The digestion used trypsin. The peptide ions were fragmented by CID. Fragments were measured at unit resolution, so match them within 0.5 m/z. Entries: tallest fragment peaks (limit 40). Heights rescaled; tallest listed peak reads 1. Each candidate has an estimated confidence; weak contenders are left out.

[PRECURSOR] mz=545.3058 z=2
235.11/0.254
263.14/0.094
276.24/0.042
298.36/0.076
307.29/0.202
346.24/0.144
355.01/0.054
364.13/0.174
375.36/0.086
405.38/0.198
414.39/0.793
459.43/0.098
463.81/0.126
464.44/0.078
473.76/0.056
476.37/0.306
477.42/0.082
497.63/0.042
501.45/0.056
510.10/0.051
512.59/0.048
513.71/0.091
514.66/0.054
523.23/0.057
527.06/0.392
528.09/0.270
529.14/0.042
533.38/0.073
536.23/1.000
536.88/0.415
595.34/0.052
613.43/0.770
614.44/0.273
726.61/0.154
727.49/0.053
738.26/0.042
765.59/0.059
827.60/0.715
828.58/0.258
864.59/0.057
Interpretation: YVTIHTVTR - 99%
Mods: none
Chemical formula: C49H80N14O14
Error: -0.7 ppm
Share of listed intensity explained: 73%
Bonds covered: 7 of 8
Order taken from the database: T8-R9
Ion assignments: parent-H2O^2+ = 536.23 | y_7^2+ = 414.39 | y_5 = 613.43 | y_7 = 827.60 | y_4 = 476.37 | b_5 = 614.44 | y_7 M+1 = 828.58 | a_2 = 235.11 | y_5^2+ = 307.29 | y_7-H2O^2+ = 405.38 | y_6^2+ or b_3 = 364.13 | y_6 = 726.61 | b_3-H2O = 346.24 | y_8^2+ = 463.81 | b_4-H2O or y_4-NH3 = 459.43 | b_2 = 263.14 | y_3 = 375.36 | y_6 M+1 = 727.49 | y_5-H2O = 595.34 | y_2 = 276.24